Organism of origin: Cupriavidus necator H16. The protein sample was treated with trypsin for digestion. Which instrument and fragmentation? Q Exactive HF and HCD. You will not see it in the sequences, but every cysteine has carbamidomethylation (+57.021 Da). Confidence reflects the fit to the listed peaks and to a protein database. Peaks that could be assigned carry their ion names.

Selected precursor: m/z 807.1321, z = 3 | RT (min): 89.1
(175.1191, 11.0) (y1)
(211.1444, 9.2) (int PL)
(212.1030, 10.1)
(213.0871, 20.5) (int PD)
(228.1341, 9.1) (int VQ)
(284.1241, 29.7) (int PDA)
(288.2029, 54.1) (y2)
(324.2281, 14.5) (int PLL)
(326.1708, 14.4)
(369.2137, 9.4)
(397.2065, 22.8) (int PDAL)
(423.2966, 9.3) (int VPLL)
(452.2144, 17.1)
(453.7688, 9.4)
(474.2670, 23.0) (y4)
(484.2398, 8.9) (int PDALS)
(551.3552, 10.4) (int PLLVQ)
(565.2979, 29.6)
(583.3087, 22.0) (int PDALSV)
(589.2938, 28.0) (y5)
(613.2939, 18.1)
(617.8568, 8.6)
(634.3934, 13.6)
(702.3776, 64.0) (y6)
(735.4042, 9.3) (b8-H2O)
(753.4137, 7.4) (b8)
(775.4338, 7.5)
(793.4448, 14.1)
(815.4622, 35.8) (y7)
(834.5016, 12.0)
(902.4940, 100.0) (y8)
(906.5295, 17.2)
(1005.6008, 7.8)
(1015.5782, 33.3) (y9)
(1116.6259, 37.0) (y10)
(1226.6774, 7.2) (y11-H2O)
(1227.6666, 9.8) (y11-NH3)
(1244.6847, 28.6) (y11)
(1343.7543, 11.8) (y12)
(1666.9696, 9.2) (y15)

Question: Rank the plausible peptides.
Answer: AVPDALSVPLLVQTLSIIDADLR
Est. probability: 99%

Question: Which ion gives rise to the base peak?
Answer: Peak at m/z 902.4940, assigned y8: the last 8 residues (SIIDADLR), charge 1+.

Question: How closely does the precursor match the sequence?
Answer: Error +0.5 ppm vs. calculated m/z 807.1317.

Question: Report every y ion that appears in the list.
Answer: y1, y2, y4, y5, y6, y7, y8, y9, y10, y11, y12 and y15.

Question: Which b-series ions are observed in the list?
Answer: b8.